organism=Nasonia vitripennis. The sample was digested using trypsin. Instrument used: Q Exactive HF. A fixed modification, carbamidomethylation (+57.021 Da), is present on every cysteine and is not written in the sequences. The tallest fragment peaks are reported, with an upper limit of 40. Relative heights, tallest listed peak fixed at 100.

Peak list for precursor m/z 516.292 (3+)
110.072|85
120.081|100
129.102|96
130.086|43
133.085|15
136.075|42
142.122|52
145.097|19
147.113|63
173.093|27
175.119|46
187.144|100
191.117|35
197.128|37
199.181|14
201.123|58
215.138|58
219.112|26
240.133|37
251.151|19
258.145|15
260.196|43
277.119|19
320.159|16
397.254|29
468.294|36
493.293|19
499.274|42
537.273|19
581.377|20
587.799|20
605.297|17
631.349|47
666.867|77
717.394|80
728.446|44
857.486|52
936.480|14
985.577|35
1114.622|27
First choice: ITAFEKEFLAHIK
Certainty: confident, 99%
Competing matches: none in contention
Modifications: none
Molecular formula: C74H115N17O19
Intensity explained: 79%
Bond coverage: 12 of 12
Protein match: ATP synthase subunit alpha (100118763, A0A7M6UW39)
Order not shown by the fragments: none
Assigned peaks:
* 147.113 = y1 +K
* 260.196 = y2 +I
* 397.254 = y3 +H
* 468.294 = y4 +A
* 581.377 = y5 +L
* 728.446 = y6 +F
* 857.486 = y7 +E
* 985.577 = y8 +K
* 493.293 = y8++
* 1114.622 = y9 +E
* 631.349 = y10++ +F
* 666.867 = y11++ +A
* 717.394 = y12++ +T
* 215.138 = b2 +IT
* 129.102 = y1-H2O
* 130.086 = y1-NH3
* 197.128 = b2-H2O
* 187.144 = a2
* 145.097 = int(TA-CO)
* 173.093 = int(TA)
* 191.117 = int(AF-CO)
* 219.112 = int(AF)
* 240.133 = int(EK-H2O)
* 251.151 = int(HI)
* 258.145 = int(EK)
* 277.119 = int(FE)
* 320.159 = int(TAF)
* 110.072 = immonium H
* 120.081 = immonium F